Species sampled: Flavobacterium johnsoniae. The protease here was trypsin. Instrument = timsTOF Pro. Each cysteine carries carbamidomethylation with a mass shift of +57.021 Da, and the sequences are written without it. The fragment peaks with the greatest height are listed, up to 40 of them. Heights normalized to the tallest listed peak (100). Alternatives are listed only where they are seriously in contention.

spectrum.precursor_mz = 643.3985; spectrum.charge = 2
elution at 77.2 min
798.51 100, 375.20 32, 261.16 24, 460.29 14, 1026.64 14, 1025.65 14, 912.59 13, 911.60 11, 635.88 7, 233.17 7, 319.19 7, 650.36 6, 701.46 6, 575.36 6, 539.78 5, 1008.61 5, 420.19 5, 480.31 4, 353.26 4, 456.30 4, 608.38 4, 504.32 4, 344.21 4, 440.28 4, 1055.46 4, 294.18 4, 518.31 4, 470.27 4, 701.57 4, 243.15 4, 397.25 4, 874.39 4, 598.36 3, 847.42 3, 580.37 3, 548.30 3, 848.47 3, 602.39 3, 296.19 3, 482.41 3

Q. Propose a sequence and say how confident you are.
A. FLNLPVIAVTAK (0.99)

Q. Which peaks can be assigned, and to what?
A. 233.17 (a2), 243.15 (b2-H2O), 261.16 (b2), 319.19 (y3), 375.20 (b3), 456.30 (y9++), 470.27 (b4-H2O), 504.32 (y10-H2O++), 602.39 (y6), 701.46 (y7), 798.51 (y8), 911.60 (y9), 1008.61 (y10-NH3), 1025.65 (y10), 1026.64 (y10 iso1)

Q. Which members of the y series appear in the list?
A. y3, y6, y7, y8, y9 and y10.

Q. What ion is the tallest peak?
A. The peak at m/z 798.51 is assigned to y8, which represents the last 8 residues (PVIAVTAK), charge 1+.

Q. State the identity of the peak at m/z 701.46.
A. The peak at m/z 701.46 belongs to y7, i.e. the last 7 residues (VIAVTAK), charge 1+.

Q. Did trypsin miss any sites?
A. Count: 0.